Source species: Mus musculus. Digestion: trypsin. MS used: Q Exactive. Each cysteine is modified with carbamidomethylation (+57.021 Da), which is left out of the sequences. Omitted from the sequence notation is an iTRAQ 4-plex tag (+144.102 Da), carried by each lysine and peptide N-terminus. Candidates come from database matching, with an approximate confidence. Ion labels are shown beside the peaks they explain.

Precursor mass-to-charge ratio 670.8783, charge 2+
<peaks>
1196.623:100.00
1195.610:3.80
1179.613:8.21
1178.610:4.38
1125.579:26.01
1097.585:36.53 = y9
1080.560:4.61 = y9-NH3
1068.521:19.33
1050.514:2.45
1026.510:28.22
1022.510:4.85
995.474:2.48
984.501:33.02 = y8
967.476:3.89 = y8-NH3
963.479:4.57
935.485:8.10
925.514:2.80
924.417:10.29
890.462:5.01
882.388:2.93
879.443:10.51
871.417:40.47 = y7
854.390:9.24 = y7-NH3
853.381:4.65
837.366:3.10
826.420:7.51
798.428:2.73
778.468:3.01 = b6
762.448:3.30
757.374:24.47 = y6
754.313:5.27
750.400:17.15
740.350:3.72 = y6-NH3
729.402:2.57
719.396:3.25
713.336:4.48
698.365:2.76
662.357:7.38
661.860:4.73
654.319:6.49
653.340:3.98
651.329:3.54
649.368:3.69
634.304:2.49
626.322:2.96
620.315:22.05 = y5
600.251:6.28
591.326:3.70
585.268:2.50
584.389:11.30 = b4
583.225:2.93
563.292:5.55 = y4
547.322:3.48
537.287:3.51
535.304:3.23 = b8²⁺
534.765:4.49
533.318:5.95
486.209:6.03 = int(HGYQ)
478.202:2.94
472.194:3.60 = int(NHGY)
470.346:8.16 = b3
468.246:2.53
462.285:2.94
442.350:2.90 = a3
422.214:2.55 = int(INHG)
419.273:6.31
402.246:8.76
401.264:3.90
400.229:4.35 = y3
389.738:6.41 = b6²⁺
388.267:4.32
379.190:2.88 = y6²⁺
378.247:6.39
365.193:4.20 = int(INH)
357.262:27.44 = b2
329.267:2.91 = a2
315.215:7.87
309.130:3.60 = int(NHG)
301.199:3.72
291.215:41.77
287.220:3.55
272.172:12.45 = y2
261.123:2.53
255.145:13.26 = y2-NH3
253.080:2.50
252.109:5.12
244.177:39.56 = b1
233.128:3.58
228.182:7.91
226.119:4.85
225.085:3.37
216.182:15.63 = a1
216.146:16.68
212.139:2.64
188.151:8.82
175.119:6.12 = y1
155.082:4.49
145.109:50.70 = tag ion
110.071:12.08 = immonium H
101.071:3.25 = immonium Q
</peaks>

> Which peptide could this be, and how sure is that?
VIINHGYQPR
Confidence in the match: very strong, 99%

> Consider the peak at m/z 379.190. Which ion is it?
m/z 379.190 is labelled y6²⁺, which refers to the last 6 residues (HGYQPR), charge 2+.

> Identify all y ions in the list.
y1, y2, y3, y4, y5, y6, y7, y8 and y9.

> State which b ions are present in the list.
b1, b2, b3, b4, b6 and b8.

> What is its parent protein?
Probable threonine protease PRSS50 (Prss50, Q8BLH5), residues 240 to 249.